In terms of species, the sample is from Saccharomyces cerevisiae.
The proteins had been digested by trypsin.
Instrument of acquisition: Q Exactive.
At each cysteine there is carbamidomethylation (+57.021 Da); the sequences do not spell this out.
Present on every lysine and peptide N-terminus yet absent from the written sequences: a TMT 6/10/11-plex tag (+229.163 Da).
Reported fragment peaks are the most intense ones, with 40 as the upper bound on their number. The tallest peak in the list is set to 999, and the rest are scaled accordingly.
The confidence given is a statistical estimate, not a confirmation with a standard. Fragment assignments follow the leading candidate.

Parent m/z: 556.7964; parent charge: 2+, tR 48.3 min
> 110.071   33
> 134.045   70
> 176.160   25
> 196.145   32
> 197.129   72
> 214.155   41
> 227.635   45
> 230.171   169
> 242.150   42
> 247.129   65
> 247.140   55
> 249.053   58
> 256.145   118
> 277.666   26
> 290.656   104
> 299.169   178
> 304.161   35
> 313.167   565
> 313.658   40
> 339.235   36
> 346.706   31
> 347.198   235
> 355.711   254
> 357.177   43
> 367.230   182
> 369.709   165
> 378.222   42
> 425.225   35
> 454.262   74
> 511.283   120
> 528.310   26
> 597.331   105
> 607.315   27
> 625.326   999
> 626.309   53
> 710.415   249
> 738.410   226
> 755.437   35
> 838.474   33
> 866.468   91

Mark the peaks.
110.071 [imm(H)] | 134.045 [y1] | 214.155 [internal-IQ-CO] | 230.171 [tag ion] | 242.150 [internal-IQ] | 247.129 [y2] | 304.161 [b4-H2O^2] | 313.167 [b4^2] | 339.235 [a1] | 357.177 [y3-H2O] | 367.230 [b1] | 369.709 [b5^2] | 425.225 [b6-NH3^2] | 454.262 [b2] | 511.283 [b3] | 597.331 [a4] | 607.315 [b4-H2O] | 625.326 [b4] | 710.415 [a5] | 738.410 [b5] | 838.474 [a6] | 866.468 [b6]

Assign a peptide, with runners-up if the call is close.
{"HSGNIQLD": "99%"}

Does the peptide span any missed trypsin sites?
None present.

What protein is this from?
Large ribosomal subunit protein uL11A (RPL12A, P0CX53), residues 100 to 107.